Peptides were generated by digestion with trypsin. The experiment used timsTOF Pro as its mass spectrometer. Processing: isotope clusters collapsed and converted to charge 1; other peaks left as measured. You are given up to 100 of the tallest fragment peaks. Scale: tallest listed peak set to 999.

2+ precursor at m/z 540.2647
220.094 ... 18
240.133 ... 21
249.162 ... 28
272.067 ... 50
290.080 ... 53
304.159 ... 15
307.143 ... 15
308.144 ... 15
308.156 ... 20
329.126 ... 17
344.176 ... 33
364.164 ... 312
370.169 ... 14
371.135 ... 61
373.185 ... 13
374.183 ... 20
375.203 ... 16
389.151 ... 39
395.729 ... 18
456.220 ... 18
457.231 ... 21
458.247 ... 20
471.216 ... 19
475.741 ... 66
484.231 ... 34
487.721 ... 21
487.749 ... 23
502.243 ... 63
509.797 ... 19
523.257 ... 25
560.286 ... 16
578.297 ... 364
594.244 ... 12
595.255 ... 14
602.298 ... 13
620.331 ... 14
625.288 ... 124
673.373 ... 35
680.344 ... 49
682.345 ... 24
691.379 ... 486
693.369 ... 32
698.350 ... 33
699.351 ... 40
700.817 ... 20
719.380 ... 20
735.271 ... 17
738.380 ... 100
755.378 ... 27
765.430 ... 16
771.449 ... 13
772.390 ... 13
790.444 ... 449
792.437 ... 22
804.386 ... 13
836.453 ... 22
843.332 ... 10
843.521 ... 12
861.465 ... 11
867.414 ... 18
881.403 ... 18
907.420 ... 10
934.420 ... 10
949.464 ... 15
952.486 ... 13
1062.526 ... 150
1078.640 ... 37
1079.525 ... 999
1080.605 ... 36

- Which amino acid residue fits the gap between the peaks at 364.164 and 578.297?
  A residue mass of 214.132, that of lysine (K) with hydroxyisobutyrylation, matches the observed gap of 214.133.

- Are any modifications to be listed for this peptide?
  Yes, this peptide carries carbamidomethylation on C2, hydroxyisobutyrylation on K5 and carbamidomethylation on C7.

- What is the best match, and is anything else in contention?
  EC(+57.02)VLK(+86.04)GC(+57.02)K
Match probability: 0.90

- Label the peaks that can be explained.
  - 272.07: b2-18
- 290.08: b2
- 307.14: y2
- 364.16: y3
- 371.14: b3-18
- 389.15: b3
- 395.73: y6^2+
- 475.74: y7^2+
- 560.29: y4-18
- 578.30: y4
- 691.38: y5
- 698.35: b5-18
- 755.38: b6-18
- 790.44: y6
- 1079.53: precursor

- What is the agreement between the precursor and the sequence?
  Calculation gives m/z 540.2648, hence an error of -0.2 ppm.

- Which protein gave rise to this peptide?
  Isoamyl acetate-hydrolyzing esterase 1 homolog (Iah1, Q9DB29), residues 144 to 151.

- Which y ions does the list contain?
  y2, y3, y4, y5, y6 and y7.

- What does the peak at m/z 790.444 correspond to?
  The peak at m/z 790.444 is assigned to y6, which represents the last 6 residues (VLKGCK), charge 1+.